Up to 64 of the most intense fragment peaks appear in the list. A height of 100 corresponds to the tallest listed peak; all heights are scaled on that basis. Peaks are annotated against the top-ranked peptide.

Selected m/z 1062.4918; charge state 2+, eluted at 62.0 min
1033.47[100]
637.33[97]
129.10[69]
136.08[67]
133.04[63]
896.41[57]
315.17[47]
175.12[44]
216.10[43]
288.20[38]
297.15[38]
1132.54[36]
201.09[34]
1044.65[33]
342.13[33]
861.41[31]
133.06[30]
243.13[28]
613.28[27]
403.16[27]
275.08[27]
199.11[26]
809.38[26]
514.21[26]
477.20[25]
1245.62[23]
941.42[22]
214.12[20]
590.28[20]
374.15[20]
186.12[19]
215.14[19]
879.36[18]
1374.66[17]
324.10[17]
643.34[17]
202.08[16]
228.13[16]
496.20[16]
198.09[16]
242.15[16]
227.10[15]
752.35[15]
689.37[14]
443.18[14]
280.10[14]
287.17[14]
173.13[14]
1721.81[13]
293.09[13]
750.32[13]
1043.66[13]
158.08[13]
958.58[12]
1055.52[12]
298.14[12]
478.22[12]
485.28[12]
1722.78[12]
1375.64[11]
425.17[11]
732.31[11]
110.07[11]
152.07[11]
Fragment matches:
m/z 1033.47: y9
m/z 637.33: y5
m/z 136.08: Imm-Y
m/z 133.04: Imm-C(cam)
m/z 896.41: y8
m/z 175.12: y1
m/z 288.20: y2
m/z 1132.54: y10
m/z 861.41: y15++
m/z 243.13: b2
m/z 403.16: b3
m/z 809.38: y7
m/z 477.20: internal PSYE
m/z 1245.62: y11
m/z 941.42: y16++
m/z 590.28: internal PSYEL
m/z 215.14: a2
m/z 879.36: b7
m/z 1374.66: y12
m/z 752.35: y6
m/z 1721.81: y15
m/z 750.32: b6
m/z 732.31: b6-H2O
m/z 110.07: Imm-H
Peptide call: IEC(+57.02)PSYELVHSGN(+0.98)GYEIR, probability 0.99
Mods: carbamidomethylation on C3 and deamidation on N13
Theoretical neutral mass: 2122.9630 Da
Explained intensity: 50%
Backbone bonds with an ion: 12 of 17
Source protein: (thale cress) hypothetical protein (AXX17_At1g17890, A0A178W6J0)
Position in protein: 45-62
Precursor neutral mass: 2122.969 Da
Stretches of unproven order: I1-E2, P4-Y6, G14-E16

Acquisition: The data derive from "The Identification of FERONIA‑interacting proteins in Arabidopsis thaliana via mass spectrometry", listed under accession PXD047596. Organism(s): Arabidopsis thaliana. Cleavage enzyme: trypsin. The instrument in this experiment was Q Exactive HF-X; ions were fragmented by HCD.